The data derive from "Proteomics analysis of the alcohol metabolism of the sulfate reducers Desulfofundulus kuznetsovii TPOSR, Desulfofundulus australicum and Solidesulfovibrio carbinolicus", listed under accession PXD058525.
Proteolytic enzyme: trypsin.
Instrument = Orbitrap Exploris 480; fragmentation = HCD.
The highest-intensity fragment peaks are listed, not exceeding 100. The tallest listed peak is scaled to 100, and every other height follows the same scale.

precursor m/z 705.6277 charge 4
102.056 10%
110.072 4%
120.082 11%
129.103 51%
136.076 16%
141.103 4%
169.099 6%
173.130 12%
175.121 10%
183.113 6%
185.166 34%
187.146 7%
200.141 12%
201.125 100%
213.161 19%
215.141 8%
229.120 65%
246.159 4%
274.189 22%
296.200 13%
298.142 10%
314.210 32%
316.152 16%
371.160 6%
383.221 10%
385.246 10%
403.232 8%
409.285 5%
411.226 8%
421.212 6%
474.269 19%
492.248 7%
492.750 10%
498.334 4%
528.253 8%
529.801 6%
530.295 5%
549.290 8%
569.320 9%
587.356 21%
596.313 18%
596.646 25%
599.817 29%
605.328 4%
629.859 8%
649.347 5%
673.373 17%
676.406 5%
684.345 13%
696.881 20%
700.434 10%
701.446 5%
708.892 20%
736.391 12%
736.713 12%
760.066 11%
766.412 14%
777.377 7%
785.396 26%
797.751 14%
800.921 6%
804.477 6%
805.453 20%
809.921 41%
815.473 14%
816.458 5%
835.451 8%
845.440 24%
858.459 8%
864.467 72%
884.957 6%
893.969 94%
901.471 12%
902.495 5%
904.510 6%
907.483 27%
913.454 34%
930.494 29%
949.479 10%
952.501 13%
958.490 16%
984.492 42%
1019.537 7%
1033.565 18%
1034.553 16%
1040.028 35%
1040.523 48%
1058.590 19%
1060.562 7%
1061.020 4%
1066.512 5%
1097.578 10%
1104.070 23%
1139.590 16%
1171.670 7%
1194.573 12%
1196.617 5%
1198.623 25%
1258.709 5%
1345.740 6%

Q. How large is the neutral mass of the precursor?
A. 2818.482 Da, i.e. (m/z − 1.00728) × 4.

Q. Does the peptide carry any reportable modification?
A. No, nothing to report.

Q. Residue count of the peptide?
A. It contains 26 residues.

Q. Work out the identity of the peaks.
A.
ion	m/z
y1	175.12
y2	274.19
y3	403.23
y4	474.27
y5	587.36
y6	700.43
y7	815.47
y8	930.49
y9	1058.59
y9++	529.80
y10	1171.67
y11	1258.71
y11++	629.86
y12	1345.74
y12++	673.37
y13++	708.89
y14++	766.41
y15++	809.92
y16++	845.44
y17++	893.97
y17+++	596.31
y18++	958.49
y19++	1040.03
y20++	1104.07
y20+++	736.39
y21++	1139.59
y21+++	760.07
y22+++	797.75
y23+++	835.45
y24+++	864.47
y25+++	907.48
b2	229.12
b3	316.15
b8	904.51
b9	1033.57
y15-H2O++	800.92
y17-H2O++	884.96
y18-H2O++	949.48
b3-H2O	298.14
b4-H2O	411.23
a2	201.13
internal PA-CO	141.10
internal PA	169.10
internal AK	200.14
internal SLL-H2O	296.20
internal SLL	314.21
internal PASD	371.16
internal SLLA	385.25
internal KYE	421.21
internal AKYE	492.25
Imm-E	102.06
Imm-Y	136.08
y17+++ isotope	596.65
y19++ isotope	1040.52

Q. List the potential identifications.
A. VESLLAKYEPASDASSLKDDILAEVR
Chance of being right: 99%
Runners-up: none